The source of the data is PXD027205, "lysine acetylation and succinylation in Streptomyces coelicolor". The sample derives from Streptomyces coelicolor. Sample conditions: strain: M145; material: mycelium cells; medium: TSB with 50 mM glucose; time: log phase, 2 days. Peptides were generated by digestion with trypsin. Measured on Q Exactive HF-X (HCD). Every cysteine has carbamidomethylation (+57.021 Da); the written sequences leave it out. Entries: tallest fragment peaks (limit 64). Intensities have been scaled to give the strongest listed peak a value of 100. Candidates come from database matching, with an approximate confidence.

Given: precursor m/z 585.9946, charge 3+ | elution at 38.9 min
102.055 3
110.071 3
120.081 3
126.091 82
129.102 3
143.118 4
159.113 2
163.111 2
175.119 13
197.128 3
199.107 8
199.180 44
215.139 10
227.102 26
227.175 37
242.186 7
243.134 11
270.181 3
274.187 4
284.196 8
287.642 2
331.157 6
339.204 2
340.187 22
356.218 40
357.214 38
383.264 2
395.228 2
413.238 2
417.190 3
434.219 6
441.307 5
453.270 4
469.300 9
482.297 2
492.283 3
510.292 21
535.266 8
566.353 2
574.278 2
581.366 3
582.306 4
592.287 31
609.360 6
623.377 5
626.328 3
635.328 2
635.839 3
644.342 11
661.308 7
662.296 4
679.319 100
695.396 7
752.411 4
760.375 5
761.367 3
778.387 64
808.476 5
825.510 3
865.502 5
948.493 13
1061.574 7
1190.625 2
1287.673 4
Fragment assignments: y_1+ +R (175.119) | y_2+ +V (274.187) | y_3+ +C (434.219) | y_4+ +T (535.266) | y_5+ +G (592.287) | y_6+ +S (679.319) | y_7+ +V (778.387) | y_8+ +K[Acetyl] (948.493) | y_9+ +L (1061.574) | y_10+ +E (1190.625) | y_11+ +P (1287.673) | y_11++ (644.342) | b_2+ +IL (227.175) | b_3+ +E (356.218) | b_4+ +I (469.300) | b_5+ +P (566.353) | b_6+ +E (695.396) | b_7+ +L (808.476) | y_3-NH3+ (417.190) | y_5-H2O+ (574.278) | y_5-H2O++ (287.642) | y_6-H2O+ (661.308) | y_6-NH3+ (662.296) | y_6-H2O++ (331.157) | y_7-H2O+ (760.375) | y_7-NH3+ (761.367) | y_11-H2O++ (635.328) | a_2+ (199.180) | a_4+ (441.307) | PE-CO internal (199.107) | LE-CO internal (215.139) | PE internal (227.102) | K[Acetyl]V-CO internal (242.186) | LE internal (243.134) | K[Acetyl]V internal (270.181) | LK[Acetyl] internal (284.196) | K[Acetyl]VS-H2O internal (339.204) | EIP internal (340.187) | K[Acetyl]VS internal (357.214) | LK[Acetyl]V internal (383.264) | ELK[Acetyl]-H2O internal (395.228) | ELK[Acetyl] internal (413.238) | LEIP internal (453.270) | PELK[Acetyl] internal (510.292) | PELK[Acetyl]V internal (609.360) | E immonium (102.055) | K(ac)-NH3 immonium (126.091) | K(ac) immonium (143.118)
Interpretation: ILEIPELK[Acetyl]VSGTCVR
Estimated confidence: very strong
Chemical formula: C77H134N20O24S
Calculated mass: 1754.9601 Da
Intensity explained: 93%
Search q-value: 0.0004